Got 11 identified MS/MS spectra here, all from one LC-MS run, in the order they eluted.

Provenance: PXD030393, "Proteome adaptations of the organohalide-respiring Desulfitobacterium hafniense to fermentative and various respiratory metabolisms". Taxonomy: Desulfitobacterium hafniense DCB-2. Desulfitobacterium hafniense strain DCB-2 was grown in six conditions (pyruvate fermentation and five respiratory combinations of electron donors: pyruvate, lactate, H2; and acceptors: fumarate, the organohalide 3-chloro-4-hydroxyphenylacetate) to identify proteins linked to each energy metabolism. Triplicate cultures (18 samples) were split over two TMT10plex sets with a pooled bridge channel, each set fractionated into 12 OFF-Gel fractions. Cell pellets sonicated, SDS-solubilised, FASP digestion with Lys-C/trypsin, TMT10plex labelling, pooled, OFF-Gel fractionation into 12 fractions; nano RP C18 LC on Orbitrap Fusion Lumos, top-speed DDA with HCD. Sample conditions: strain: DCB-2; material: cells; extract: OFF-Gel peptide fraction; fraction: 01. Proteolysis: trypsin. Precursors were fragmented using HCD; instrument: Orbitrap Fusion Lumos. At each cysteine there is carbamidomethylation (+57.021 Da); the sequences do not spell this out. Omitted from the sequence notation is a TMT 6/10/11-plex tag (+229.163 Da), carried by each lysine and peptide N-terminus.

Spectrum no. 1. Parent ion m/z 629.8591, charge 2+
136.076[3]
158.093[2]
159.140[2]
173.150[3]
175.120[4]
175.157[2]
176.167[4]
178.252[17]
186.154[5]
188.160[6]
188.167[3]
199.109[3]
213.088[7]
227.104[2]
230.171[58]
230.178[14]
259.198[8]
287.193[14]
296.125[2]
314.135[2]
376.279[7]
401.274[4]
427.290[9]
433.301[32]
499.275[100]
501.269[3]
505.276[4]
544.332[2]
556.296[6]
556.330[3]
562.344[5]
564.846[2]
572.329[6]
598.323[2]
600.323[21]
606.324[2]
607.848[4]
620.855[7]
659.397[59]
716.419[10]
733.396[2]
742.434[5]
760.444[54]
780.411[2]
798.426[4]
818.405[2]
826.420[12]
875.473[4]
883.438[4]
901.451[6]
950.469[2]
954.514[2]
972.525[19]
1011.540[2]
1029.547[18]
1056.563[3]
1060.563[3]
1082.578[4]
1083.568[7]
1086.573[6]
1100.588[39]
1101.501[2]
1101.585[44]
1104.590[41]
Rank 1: GPDTPEGK
Confidence: very strong, 99%
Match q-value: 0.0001
Observed mass: 1257.704 Da
Interpreted peaks: [(499.28, "b3"), (659.40, "y4"), (230.17, "cleaved tag"), (760.44, "y5"), (433.30, "y2"), (600.32, "b4"), (972.53, "y7"), (287.19, "b1"), (826.42, "b6"), (259.20, "a1"), (376.28, "y1"), (620.86, "precursor-H2O++"), (213.09, "int PD"), (572.33, "a4"), (742.43, "y5-H2O"), (562.34, "y3"), (798.43, "a6"), (875.47, "y6"), (883.44, "b7"), (199.11, "int TP"), (544.33, "y3-H2O"), (954.51, "y7-H2O"), (227.10, "int PE"), (314.14, "int PDT"), (296.13, "int PDT-H2O")]

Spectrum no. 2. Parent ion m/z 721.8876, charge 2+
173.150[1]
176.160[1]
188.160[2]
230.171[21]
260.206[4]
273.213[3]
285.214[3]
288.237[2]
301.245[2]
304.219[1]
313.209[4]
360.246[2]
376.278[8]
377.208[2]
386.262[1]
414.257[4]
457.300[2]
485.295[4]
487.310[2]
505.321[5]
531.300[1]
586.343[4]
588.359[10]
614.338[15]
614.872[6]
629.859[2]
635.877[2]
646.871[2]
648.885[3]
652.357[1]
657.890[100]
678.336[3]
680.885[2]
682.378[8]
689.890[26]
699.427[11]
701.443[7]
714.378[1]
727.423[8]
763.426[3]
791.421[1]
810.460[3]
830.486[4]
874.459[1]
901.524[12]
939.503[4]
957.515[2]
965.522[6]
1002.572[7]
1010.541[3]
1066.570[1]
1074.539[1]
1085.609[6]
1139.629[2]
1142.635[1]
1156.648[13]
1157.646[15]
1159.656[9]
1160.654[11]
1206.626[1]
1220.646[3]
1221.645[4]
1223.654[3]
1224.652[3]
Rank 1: M(ox)TAEIM(ox)EK
Confidence: strong, 90%
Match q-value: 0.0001
Observed mass: 1441.761 Da
Interpreted peaks: [(689.89, "precursor-CH4SO++"), (230.17, "cleaved tag"), (614.34, "b4-CH4SO"), (901.52, "y6-CH4SO"), (588.36, "y3-CH4SO"), (727.42, "b5-CH4SO"), (376.28, "y1"), (1002.57, "y7-CH4SO"), (701.44, "y4-CH4SO"), (965.52, "y6"), (505.32, "y2"), (485.30, "b3-CH4SO"), (830.49, "y5-CH4SO"), (414.26, "b2-CH4SO"), (763.43, "a5"), (678.34, "b4"), (487.31, "y2-H2O"), (377.21, "b1"), (1066.57, "y7"), (791.42, "b5"), (652.36, "y3"), (874.46, "b6-CH4SO")]

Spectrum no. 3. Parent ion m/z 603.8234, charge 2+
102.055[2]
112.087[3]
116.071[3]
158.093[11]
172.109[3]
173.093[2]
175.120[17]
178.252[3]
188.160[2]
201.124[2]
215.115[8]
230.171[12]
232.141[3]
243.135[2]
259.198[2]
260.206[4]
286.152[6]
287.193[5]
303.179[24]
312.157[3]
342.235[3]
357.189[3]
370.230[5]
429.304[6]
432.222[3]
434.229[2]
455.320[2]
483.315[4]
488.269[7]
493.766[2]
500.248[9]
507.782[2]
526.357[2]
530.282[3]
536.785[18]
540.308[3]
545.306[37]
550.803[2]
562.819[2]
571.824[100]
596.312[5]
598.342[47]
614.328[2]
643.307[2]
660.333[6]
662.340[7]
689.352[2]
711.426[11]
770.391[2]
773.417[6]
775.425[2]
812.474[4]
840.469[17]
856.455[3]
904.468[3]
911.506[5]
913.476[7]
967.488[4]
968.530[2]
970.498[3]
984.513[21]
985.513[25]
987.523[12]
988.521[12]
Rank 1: GM(ox)LDIEAGR
Confidence: very strong, 99%
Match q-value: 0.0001
Observed mass: 1205.632 Da
Interpreted peaks: [(571.82, "precursor-CH4SO++"), (598.34, "b4-CH4SO"), (545.31, "y5"), (303.18, "y3"), (175.12, "y1"), (840.47, "b6-CH4SO"), (230.17, "cleaved tag"), (711.43, "b5-CH4SO"), (158.09, "y1-NH3"), (215.12, "y2-NH3"), (662.34, "b4"), (286.15, "y3-NH3"), (773.42, "y7"), (660.33, "y6"), (287.19, "b1"), (370.23, "b2-CH4SO"), (911.51, "b7-CH4SO"), (483.32, "b3-CH4SO"), (432.22, "y4"), (856.46, "y8-CH4SO"), (232.14, "y2"), (112.09, "Imm-R-NH3"), (904.47, "b6"), (102.06, "Imm-E"), (434.23, "b2"), (643.31, "y6-NH3"), (775.43, "b5"), (259.20, "a1"), (968.53, "b8-CH4SO")]

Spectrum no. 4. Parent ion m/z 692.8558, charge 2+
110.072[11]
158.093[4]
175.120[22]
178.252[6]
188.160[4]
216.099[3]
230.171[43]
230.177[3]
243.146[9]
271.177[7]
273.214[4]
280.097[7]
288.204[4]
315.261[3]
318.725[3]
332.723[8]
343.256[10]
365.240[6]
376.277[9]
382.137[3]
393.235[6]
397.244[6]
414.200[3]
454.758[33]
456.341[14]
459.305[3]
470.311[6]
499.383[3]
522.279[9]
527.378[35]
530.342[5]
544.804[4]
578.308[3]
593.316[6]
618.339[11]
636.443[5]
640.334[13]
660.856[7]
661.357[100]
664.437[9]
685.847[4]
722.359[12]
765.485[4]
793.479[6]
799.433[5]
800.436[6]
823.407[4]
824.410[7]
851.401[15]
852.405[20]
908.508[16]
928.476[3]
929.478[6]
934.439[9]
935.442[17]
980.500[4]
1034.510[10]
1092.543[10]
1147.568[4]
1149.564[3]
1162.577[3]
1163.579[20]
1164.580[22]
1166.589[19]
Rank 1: YEAEEM(ox)VIR
Confidence: strong, 90%
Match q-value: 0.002
Observed mass: 1383.697 Da
Interpreted peaks: [(230.17, "cleaved tag"), (175.12, "y1"), (851.40, "b5"), (722.36, "b4"), (522.28, "b2"), (934.44, "b6-CH4SO"), (271.18, "y2-NH3"), (660.86, "precursor-CH4SO++"), (393.24, "b1"), (365.24, "a1"), (593.32, "b3"), (470.31, "y4-CH4SO"), (799.43, "y7-CH4SO"), (288.20, "y2"), (158.09, "y1-NH3"), (823.41, "a5"), (928.48, "y8-CH4SO")]

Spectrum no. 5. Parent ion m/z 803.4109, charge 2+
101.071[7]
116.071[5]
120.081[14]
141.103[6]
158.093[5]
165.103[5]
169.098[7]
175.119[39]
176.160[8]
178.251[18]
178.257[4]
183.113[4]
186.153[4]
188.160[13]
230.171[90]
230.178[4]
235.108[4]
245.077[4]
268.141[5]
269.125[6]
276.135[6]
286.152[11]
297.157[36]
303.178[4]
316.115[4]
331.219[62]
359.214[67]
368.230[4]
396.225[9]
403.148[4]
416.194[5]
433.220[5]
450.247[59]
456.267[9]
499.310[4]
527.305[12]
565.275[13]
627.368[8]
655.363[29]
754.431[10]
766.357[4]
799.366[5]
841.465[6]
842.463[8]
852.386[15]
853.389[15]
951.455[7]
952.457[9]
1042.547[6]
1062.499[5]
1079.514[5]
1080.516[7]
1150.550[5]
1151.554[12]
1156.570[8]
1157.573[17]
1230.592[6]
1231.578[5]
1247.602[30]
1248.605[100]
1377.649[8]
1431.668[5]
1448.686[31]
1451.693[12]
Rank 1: EPAQVSAEDFQR
Confidence: very strong, 99%
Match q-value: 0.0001
Observed mass: 1604.807 Da
Interpreted peaks: [(230.17, "cleaved tag"), (359.21, "b1"), (331.22, "a1"), (450.25, "y3"), (175.12, "y1"), (297.16, "int PAQ"), (1247.60, "y11"), (655.36, "b4"), (853.39, "y7 iso1"), (852.39, "y7"), (120.08, "Imm-F"), (565.28, "y4"), (527.31, "b3"), (286.15, "y2-NH3"), (754.43, "b5"), (456.27, "b2"), (396.23, "int PAQV"), (1156.57, "b9"), (627.37, "a4"), (101.07, "Imm-Q"), (951.46, "y8"), (169.10, "int PA"), (841.47, "b6"), (276.14, "int FQ"), (141.10, "int PA-CO"), (1150.55, "y10"), (1079.51, "y9"), (158.09, "y1-NH3"), (433.22, "y3-NH3"), (303.18, "y2"), (499.31, "a3"), (316.12, "int AED"), (403.15, "int SAED"), (245.08, "int ED")]

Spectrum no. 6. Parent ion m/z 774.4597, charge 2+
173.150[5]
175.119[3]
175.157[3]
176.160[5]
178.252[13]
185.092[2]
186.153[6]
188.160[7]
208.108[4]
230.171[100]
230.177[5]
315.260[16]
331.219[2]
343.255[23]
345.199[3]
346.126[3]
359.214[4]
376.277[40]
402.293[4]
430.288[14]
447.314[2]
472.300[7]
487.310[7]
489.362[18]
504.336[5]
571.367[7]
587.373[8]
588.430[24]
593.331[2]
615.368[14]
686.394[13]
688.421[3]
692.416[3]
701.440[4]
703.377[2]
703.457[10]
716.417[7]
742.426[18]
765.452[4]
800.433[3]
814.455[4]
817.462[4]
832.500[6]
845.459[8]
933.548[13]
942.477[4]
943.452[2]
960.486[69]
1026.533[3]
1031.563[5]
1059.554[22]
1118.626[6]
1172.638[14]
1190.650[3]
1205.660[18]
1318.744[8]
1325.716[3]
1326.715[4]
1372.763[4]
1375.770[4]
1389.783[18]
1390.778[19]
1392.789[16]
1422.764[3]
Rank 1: LSGQTEDVLK
Confidence: very strong, 99%
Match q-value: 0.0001
Observed mass: 1546.905 Da
Interpreted peaks: [(230.17, "cleaved tag"), (960.49, "b7"), (376.28, "y1"), (588.43, "y3"), (343.26, "b1"), (1059.55, "b8"), (1205.66, "y9"), (489.36, "y2"), (315.26, "a1"), (430.29, "b2"), (615.37, "b4"), (1172.64, "b9"), (933.55, "y6"), (703.46, "y4"), (587.37, "a4"), (845.46, "b6"), (716.42, "b5"), (487.31, "b3"), (832.50, "y5"), (1118.63, "y8"), (1031.56, "a8"), (765.45, "precursor-H2O++"), (402.29, "a2"), (817.46, "a6"), (942.48, "b7-H2O"), (688.42, "a5"), (346.13, "int TED"), (943.45, "b7-NH3")]
Apparently also in the isolation window: ELVDQETVSSPVGCGCK, charge 3, m/z 775.06; its peaks: b2 472.30, b3 571.37, y3 593.33, b4 686.39, b5 814.46

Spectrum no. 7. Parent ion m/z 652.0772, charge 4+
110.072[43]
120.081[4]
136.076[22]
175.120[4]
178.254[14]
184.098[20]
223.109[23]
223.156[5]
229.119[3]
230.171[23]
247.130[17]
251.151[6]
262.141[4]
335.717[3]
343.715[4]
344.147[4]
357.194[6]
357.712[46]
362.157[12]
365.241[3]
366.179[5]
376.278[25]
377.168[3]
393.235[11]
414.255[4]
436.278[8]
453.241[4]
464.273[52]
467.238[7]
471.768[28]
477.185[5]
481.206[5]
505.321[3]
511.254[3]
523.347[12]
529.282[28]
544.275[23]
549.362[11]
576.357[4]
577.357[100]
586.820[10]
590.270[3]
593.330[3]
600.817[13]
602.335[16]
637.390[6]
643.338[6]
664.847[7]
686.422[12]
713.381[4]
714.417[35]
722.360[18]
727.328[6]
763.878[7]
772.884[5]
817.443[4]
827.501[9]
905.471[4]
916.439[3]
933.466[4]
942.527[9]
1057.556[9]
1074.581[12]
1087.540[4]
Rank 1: DRPDGYPGLQDTYNM(ox)NFK
Confidence: very strong, 99%
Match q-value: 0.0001
Observed mass: 2604.280 Da
Interpreted peaks: [(376.28, "y1"), (230.17, "cleaved tag"), (544.28, "b8++"), (136.08, "Imm-Y"), (722.36, "b11++"), (600.82, "b9++"), (523.35, "y2"), (664.85, "b10++"), (763.88, "b12-H2O++"), (467.24, "b6++"), (637.39, "y3"), (251.15, "b2++"), (357.19, "b4++"), (772.88, "b12++"), (933.47, "b6"), (1087.54, "b8"), (713.38, "b4"), (120.08, "Imm-F"), (905.47, "a6"), (511.25, "int PGLQD"), (916.44, "b6-NH3")]

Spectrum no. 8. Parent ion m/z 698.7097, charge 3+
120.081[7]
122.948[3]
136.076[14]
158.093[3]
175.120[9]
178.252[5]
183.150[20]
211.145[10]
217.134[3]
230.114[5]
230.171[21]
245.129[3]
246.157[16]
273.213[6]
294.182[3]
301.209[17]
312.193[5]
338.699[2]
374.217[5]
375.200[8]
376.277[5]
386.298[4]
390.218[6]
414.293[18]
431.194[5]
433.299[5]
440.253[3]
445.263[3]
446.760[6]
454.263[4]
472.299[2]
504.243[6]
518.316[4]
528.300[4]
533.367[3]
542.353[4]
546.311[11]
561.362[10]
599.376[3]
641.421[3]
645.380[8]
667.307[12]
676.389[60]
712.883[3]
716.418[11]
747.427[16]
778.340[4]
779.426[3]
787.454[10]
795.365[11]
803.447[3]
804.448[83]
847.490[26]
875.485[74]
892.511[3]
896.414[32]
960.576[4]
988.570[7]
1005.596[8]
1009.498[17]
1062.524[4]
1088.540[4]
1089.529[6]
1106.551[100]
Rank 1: ALFDAGAIPLTQYEEAR
Confidence: very strong, 99%
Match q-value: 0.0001
Observed mass: 2093.107 Da
Interpreted peaks: [(1106.55, "y9"), (804.45, "b6"), (875.49, "b7"), (676.39, "b4"), (896.41, "y7"), (847.49, "a7"), (230.17, "cleaved tag"), (183.15, "int IP-CO"), (414.29, "b2"), (301.21, "b1"), (1009.50, "y8"), (747.43, "b5"), (246.16, "y2"), (136.08, "Imm-Y"), (667.31, "y5"), (795.37, "y6"), (211.15, "int IP"), (561.36, "b3"), (175.12, "y1"), (375.20, "y3"), (120.08, "Imm-F"), (988.57, "b8"), (273.21, "a1"), (504.24, "y4"), (1089.53, "y9-NH3"), (230.11, "int TQ"), (312.19, "int PLT"), (1088.54, "y9-H2O"), (386.30, "a2"), (778.34, "y6-NH3"), (960.58, "a8"), (294.18, "int PLT-H2O"), (440.25, "int PLTQ"), (158.09, "y1-NH3"), (533.37, "a3")]

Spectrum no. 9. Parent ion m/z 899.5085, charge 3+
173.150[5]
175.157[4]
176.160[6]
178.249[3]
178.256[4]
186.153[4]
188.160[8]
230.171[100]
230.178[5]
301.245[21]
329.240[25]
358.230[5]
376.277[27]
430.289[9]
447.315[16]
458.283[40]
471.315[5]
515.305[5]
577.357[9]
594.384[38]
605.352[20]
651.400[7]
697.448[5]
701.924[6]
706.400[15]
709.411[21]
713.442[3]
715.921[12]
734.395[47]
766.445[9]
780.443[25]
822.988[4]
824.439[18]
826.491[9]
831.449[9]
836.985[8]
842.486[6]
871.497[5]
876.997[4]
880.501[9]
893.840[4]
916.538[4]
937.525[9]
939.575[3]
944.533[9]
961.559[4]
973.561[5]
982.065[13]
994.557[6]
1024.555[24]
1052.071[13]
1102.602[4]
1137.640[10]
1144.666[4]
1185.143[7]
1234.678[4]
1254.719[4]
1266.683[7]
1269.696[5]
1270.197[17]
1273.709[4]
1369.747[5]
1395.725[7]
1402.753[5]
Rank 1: VEFEPIKEEISIDDFAK
Confidence: very strong, 99%
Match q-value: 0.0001
Observed mass: 2695.504 Da
Interpreted peaks: [(230.17, "cleaved tag"), (734.40, "b4"), (458.28, "b2"), (594.38, "y3"), (376.28, "y1"), (329.24, "b1"), (780.44, "b9++"), (1024.56, "y7"), (301.25, "a1"), (709.41, "y4"), (605.35, "b3"), (824.44, "y5"), (447.32, "y2"), (706.40, "a4"), (982.07, "y13++"), (1052.07, "b14++"), (715.92, "b8++"), (1137.64, "y8"), (826.49, "int PIKEE"), (831.45, "b5"), (430.29, "a2"), (937.53, "y6"), (577.36, "a3"), (944.53, "b6"), (880.50, "b11++"), (836.99, "b10++"), (1395.73, "y10"), (651.40, "b7++"), (1266.68, "y9"), (994.56, "b13++"), (973.56, "y13-NH3++"), (871.50, "b11-H2O++"), (697.45, "int EPIK"), (916.54, "a6"), (893.84, "precursor-NH3+++"), (877.00, "y11++"), (939.58, "int PIKEEI")]

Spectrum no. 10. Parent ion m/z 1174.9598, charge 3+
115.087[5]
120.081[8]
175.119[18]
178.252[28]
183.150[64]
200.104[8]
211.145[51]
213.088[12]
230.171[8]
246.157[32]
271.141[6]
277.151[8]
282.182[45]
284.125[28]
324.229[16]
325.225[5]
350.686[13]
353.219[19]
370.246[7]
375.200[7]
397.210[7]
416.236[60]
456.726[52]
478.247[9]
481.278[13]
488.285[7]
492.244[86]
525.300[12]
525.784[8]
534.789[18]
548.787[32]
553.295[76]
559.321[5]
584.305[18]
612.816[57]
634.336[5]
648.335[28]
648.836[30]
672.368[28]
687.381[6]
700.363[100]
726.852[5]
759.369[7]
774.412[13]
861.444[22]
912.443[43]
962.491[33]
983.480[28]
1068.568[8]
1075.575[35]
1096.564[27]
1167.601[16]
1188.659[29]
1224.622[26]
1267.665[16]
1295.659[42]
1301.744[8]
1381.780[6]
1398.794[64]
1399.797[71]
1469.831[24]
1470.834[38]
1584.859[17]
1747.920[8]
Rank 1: ADHFPDALAGAPLAAQYDAPILLTSSQALEAR
Confidence: very strong, 99%
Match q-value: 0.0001
Observed mass: 3521.858 Da
Interpreted peaks: [(700.36, "b4"), (492.24, "b7++"), (553.30, "b3"), (1399.80, "y13 iso1"), (1398.79, "y13"), (183.15, "int PL-CO"), (416.24, "b2"), (612.82, "b10++"), (456.73, "b6++"), (211.15, "int PL"), (282.18, "int APL"), (912.44, "b6"), (1295.66, "b11"), (1470.83, "y14 iso1"), (1075.58, "y10"), (962.49, "y9"), (246.16, "y2"), (548.79, "b8++"), (648.84, "b11++ iso1"), (1188.66, "y11"), (648.34, "b11++"), (284.13, "int PDA"), (672.37, "a4"), (983.48, "b7"), (1096.56, "b8"), (1224.62, "b10"), (1469.83, "y14"), (861.44, "y8"), (353.22, "int APLA"), (584.31, "b9++"), (175.12, "y1"), (1584.86, "y15"), (324.23, "int PIL"), (1267.67, "a11"), (1167.60, "b9"), (481.28, "int PLAAQ"), (350.69, "b4++"), (774.41, "y7"), (525.30, "a3"), (213.09, "int PD"), (230.17, "cleaved tag"), (200.10, "int AQ"), (1747.92, "y16"), (1301.74, "y12"), (120.08, "Imm-F"), (277.15, "b3++"), (1068.57, "a8"), (375.20, "y3"), (397.21, "int PDAL"), (488.29, "y4"), (271.14, "int AAQ"), (687.38, "y6"), (1381.78, "y13-NH3"), (559.32, "y5")]

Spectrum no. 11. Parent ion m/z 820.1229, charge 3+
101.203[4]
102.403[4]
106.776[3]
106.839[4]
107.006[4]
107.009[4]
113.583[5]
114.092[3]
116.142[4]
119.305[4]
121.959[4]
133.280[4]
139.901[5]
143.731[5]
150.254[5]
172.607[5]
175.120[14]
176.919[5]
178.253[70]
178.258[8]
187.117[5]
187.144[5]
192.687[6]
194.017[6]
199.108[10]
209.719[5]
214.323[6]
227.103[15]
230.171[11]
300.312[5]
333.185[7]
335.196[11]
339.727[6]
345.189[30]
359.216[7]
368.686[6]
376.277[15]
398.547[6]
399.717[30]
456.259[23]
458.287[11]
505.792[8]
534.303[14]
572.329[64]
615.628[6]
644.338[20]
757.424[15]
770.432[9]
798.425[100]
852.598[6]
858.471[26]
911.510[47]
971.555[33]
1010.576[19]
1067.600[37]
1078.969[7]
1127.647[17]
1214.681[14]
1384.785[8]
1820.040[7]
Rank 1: EVNPEIVGLSGVLTLALDSM(ox)R
Confidence: strong, 90%
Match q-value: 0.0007
Observed mass: 2457.347 Da
Interpreted peaks: [(798.43, "b5"), (572.33, "b3"), (911.51, "b6"), (1067.60, "b8"), (971.56, "y9-CH4SO"), (345.19, "y3-CH4SO"), (858.47, "y8-CH4SO"), (644.34, "y6-CH4SO"), (1010.58, "b7"), (1127.65, "y11-CH4SO"), (757.42, "y7-CH4SO"), (175.12, "y1"), (1214.68, "y12-CH4SO"), (458.29, "b2"), (230.17, "cleaved tag"), (770.43, "a5"), (1384.79, "y14-CH4SO"), (359.22, "b1")]